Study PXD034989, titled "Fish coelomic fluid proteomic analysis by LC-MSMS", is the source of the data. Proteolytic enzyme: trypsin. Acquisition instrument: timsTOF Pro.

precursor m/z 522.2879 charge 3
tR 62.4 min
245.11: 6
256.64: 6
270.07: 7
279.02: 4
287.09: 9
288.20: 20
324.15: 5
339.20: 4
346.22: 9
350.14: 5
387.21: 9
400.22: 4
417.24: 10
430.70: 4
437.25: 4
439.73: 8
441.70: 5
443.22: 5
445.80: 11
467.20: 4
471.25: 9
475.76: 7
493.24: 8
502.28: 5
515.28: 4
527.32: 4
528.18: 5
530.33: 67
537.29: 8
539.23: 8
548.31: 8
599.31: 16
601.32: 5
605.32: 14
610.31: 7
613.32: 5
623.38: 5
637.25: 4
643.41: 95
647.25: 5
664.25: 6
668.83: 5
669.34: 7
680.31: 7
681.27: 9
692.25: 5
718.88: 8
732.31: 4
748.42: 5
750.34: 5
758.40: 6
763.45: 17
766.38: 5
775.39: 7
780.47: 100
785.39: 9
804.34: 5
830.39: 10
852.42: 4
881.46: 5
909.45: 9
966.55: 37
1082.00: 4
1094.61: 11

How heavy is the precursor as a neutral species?
1563.842 Da, obtained as 3 × (m/z − 1.00728).

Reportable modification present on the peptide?
No, nothing to report.

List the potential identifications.
KLNDGAWHLLELR
Reliability: 99%

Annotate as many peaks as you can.
b3-NH3+ 339.20
y3-NH3+ 400.22
y3+ 417.24
b4+ 471.25
y4+ 530.33
b6+ 599.31
y10++ 605.32
y5+ 643.41
y12++ 718.88
y6-NH3+ 763.45
y6+ 780.47
b7+ 785.39
y7+ 966.55
y9+ 1094.61

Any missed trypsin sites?
Cleavage did not occur after K1; the total is 1.